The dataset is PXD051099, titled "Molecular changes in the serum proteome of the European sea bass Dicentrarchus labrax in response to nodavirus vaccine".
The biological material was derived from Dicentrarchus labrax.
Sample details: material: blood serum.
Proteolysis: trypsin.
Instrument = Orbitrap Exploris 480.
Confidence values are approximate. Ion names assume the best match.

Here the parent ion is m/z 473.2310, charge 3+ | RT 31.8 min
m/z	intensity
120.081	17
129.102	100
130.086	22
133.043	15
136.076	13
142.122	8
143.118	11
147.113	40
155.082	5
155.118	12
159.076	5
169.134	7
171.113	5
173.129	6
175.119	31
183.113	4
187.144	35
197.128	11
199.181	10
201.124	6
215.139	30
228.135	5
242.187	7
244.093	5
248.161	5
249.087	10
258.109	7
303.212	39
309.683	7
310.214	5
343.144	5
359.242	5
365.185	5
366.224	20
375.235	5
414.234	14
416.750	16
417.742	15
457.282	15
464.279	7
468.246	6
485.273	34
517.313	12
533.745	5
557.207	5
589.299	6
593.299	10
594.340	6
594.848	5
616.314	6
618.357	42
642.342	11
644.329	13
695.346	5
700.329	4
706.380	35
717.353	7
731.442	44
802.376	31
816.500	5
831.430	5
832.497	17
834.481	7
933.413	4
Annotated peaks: {"129.102": "y1-18", "130.086": "y1-17", "133.043": "imm(C(cam))", "147.113": "y1", "414.234": "b4", "468.246": "b5-17", "485.273": "b5", "616.314": "b6", "642.342": "y6", "802.376": "y7", "933.413": "y8"}
Likeliest peptide: KVDAAMC[Carbamidomethyl]N[Ammonia-loss]IEGVK
Reliability: unlikely, 35%